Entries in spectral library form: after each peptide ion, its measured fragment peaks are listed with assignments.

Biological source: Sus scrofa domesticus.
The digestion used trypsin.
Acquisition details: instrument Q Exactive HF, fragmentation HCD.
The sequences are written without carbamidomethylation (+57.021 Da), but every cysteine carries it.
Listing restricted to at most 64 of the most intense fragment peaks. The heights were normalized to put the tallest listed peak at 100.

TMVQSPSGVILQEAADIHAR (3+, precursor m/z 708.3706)
157.097	77	int GV
157.134	10	?
175.119	43	y1
185.092	13	int SP
192.102	23	?
199.181	11	int IL-CO
205.101	100	a2
216.099	13	int QS
221.129	11	?
227.176	10	int IL
228.134	30	int VQ
233.096	94	b2
237.123	19	?
242.113	11	int PSG
242.150	16	int LQ
246.157	25	y2
247.110	12	?
249.123	10	?
265.118	19	?
279.135	10	?
306.182	10	?
313.187	30	?
315.167	12	int VQS
332.165	19	b3
341.182	39	int PSGV
345.225	29	?
369.225	23	?
383.217	31	y3
400.222	16	?
428.213	20	?
444.293	21	?
454.267	22	int PSGVI
496.301	64	y4
539.244	14	?
541.305	13	?
545.343	42	?
611.326	25	y5
638.362	17	?
652.331	10	?
673.879	16	?
682.364	37	y6
753.401	64	y7
770.373	11	?
788.928	29	y15 2+
832.443	10	y16 2+
832.942	15	y16 2+ isotope
837.443	14	?
864.439	11	y8-H2O
882.443	83	y8
887.448	23	?
887.961	12	y17-NH3 2+
921.527	11	?
977.487	13	?
992.503	11	?
993.477	28	y9-NH3
1010.502	79	y9
1081.561	11	?
1123.586	85	y10
1219.646	10	y11-NH3
1236.671	57	y11
1238.661	11	?
1274.720	14	?
1275.712	23	?
1346.752	11	?
Estimated probability: 0.99

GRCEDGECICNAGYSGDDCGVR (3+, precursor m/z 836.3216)
175.119	15	y1
186.088	6	int NA
193.097	5	?
246.127	11	y4 2+
274.121	6	int CI
275.081	14	int CN
290.081	5	int CE
329.092	4	int GEC-H2O
331.209	6	y3
346.118	14	int CNA
347.103	4	int GEC
358.120	4	?
473.664	4	b8-H2O 2+
482.667	6	b8 2+
491.241	46	y4
503.203	5	b4
539.213	4	b9 2+
606.269	30	y5
618.232	25	b5
643.344	4	?
675.249	7	b6
703.266	5	?
711.765	14	b12 2+
721.293	8	y6
722.397	6	?
722.880	4	?
744.392	6	?
776.296	7	a7
778.317	43	y7
804.294	37	b7
827.431	12	?
847.328	4	?
848.335	4	?
859.414	7	?
865.348	100	y8
873.320	18	?
918.526	5	?
936.331	9	a8
964.326	35	b8
966.313	7	?
987.528	8	?
1028.413	27	y9
1049.412	25	a9
1067.435	4	?
1068.421	5	?
1077.410	25	b9
1085.432	89	y10
1146.431	6	?
1156.471	25	y11
1157.453	16	?
1158.472	5	?
1209.448	4	a10
1237.441	8	b10
1253.474	6	?
1254.480	6	?
1270.513	20	y12
1315.687	4	?
1351.475	6	b11
1394.515	4	?
1413.523	6	y13-NH3
1430.537	14	y13
1432.565	5	?
1479.544	6	b13
1480.525	5	?
Estimated probability: 0.99

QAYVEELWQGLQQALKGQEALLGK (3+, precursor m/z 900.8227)
186.124	22	y2-H2O
200.104	55	b2
204.135	75	y2
229.119	37	int VE
235.144	36	?
259.093	34	int EE
299.173	22	int QGL
315.146	17	int WQ
317.219	70	y3
318.146	16	?
345.158	25	b3-H2O
346.139	55	b3-NH3
358.162	34	int VEE
363.167	100	b3
372.174	24	int EEL
417.215	45	?
430.304	31	y4
444.227	24	b4-H2O
445.210	53	b4-NH3
471.251	16	?
501.342	24	y5
574.257	24	b5-NH3
600.276	16	?
627.352	26	?
702.312	18	b6-H2O
703.297	23	b6-NH3
740.432	31	y7-H2O
777.454	64	y15 2+
805.402	15	?
815.478	66	?
816.463	28	?
832.979	39	y16-NH3 2+
841.481	22	y16 2+
883.469	18	?
894.810	18	precursor-H2O 3+
895.147	60	precursor-NH3 3+
926.511	30	?
934.527	52	y17 2+
935.022	82	y17 2+ isotope
936.520	19	?
943.553	49	y9
991.067	23	y18 2+
991.568	33	y18 2+ isotope
1055.582	34	y19 2+
1056.621	57	?
1111.603	21	y20-NH3 2+
1112.598	22	?
1120.114	39	y20 2+
1127.671	29	y11
1128.684	33	y11 isotope
1169.634	17	y21 2+
1170.668	16	?
1186.559	19	b10-H2O
1238.715	17	y12-NH3
1251.676	17	?
1252.164	36	?
1255.725	27	y12
1365.705	15	?
1366.751	23	y13-NH3
1383.797	16	y13
1384.803	19	y13 isotope
1536.859	16	y15-NH3
1553.904	39	y15
1554.881	37	?
Estimated probability: 0.99